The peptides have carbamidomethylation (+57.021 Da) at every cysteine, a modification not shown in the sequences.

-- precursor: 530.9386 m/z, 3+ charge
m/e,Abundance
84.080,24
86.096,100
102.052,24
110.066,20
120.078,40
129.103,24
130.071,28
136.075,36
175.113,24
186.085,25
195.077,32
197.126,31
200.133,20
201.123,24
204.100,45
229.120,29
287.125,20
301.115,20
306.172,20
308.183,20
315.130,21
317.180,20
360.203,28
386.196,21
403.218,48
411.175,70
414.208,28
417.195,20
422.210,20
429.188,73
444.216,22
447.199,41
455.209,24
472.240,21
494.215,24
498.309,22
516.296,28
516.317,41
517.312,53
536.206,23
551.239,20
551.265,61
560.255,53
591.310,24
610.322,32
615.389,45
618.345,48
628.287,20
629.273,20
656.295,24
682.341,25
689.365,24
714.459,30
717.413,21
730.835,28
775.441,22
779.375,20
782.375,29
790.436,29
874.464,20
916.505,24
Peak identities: immonium L/I = 86.096; immonium F = 120.078; b2 = 186.085; b3 = 301.115; y3-NH3 = 386.196; y4-H2O = 498.309; y4 = 516.317; y5 = 615.389; y6 = 714.459; y8 = 916.505
Interpretation: NADIFNSDVVIVER, 90%
Modifications: none; Elemental formula: C69H111N19O24; Theoretical neutral mass: 1589.8049 Da; Explained intensity: 20%; Bond coverage: 6 of 13; Species: Homo sapiens

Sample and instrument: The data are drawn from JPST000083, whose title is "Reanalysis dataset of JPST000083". The sample analysed here came from Homo sapiens. Sample conditions: strain: 414C2 induced pluripotent stem cell line; material: cells. The protease here was trypsin. The data come from TripleTOF 5600.